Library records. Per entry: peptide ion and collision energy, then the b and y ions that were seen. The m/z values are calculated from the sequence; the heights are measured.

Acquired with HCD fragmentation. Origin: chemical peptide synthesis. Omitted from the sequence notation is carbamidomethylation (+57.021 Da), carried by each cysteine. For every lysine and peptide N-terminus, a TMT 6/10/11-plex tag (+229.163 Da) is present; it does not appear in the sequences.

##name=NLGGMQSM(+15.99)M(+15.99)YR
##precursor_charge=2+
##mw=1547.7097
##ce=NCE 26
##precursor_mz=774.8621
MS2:
175.119[33%] (y1)
344.213[100%] (b1)
457.297[67%] (b2)
702.381[67%] (b5)
830.439[33%] (b6)
1092.427[67%] (y9)

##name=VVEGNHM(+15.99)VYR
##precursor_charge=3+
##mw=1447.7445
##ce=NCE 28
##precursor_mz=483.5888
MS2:
175.119[32%] (y1)
329.239[24%] (b1)
338.182[21%] (y2)
361.176[50%] (y5++)
418.198[3%] (y6++)
428.307[32%] (b2)
433.240[63%] (b6++)
437.251[71%] (y3)
446.708[18%] (y7++)
506.758[29%] (b7++)
556.292[11%] (b8++)
557.350[53%] (b3)
560.764[3%] (y9++)
584.286[47%] (y4)
614.371[32%] (b4)
637.824[3%] (b9++)
721.345[5%] (y5)
728.414[100%] (b5)

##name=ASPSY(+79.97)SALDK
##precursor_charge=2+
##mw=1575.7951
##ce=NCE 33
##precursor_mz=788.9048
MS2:
301.207[52%] (b1)
376.276[100%] (y1)
388.239[80%] (b2)
485.292[1%] (b3)
491.303[18%] (y2)
572.324[4%] (b4)
595.289[8%] (y8++)
604.387[9%] (y3)
638.805[5%] (y9++)
675.424[6%] (y4)
762.456[8%] (y5)
815.354[3%] (b5)
902.386[2%] (b6)
973.423[4%] (b7)
1005.486[2%] (y6)
1086.507[5%] (b8)
1092.518[3%] (y7)
1189.570[23%] (y8)
1201.534[24%] (b9)
1276.602[12%] (y9)

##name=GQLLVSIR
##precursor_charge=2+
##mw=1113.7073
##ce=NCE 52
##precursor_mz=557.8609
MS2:
175.119[72%] (y1)
287.192[23%] (b1)
288.203[8%] (y2)
375.235[7%] (y3)
415.250[100%] (b2)
474.303[5%] (y4)
528.334[81%] (b3)
587.388[4%] (y5)
641.418[33%] (b4)
700.472[1%] (y6)
740.487[4%] (b5)
827.519[1%] (b6)
828.530[1%] (y7)